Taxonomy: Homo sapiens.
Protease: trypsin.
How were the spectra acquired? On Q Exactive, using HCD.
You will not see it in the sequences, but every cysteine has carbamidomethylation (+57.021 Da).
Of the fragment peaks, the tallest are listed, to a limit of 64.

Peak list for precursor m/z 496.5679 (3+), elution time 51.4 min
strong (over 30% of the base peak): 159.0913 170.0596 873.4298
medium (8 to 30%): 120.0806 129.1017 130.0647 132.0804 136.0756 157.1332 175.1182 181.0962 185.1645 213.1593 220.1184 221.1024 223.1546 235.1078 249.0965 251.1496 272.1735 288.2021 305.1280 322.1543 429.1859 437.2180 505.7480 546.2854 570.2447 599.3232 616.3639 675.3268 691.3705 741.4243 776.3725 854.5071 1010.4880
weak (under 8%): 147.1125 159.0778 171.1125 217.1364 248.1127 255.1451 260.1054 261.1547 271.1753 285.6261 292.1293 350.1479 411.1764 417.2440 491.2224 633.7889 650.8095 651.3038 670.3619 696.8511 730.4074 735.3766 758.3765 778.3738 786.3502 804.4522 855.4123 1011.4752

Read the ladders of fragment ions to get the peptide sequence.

Precursor at m/z 496.5679 and 3+, hence neutral mass 1486.682 Da.

y ions, from the C-terminus, starting at water plus a proton (19.018):
y1 175.1182: +156.1004 = R
y2 288.2021: +113.0839 = L/I
y3 417.2440: +129.0419 = E
y4 546.2854: +129.0414 = E
y5 675.3268: +129.0414 = E
y6 776.3725: +101.0457 = T
y7 873.4298: +97.0573 = P
y8 1010.4880: +137.0582 = H
Mass difference, last y ion to MH+: 477.20 = an unassigned stretch

Result: {477.20}HPTEEELR, incomplete where a mass is shown. L = Leu or Ile.

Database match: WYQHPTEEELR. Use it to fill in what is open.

Gap 477.20 -> WYQ (477.201)
Peptide mass: 1486.684 Da (calculated).

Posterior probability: 0.99
Annotation: 175.12 y(1), 288.20 y(2), 417.24 y(3), 546.29 y(4), 675.33 y(5), 776.37 y(6), 873.43 y(7), 437.22 y(7) 2+, 1010.49 y(8), 505.75 y(8) 2+, 651.30 y(10) 2+, 350.15 b(2), 271.18 y(2)-NH3, 855.41 y(7)-H2O, 322.15 a(2), 292.13 int YQ, 429.19 int YQH, 136.08 Y immonium, 159.09 W immonium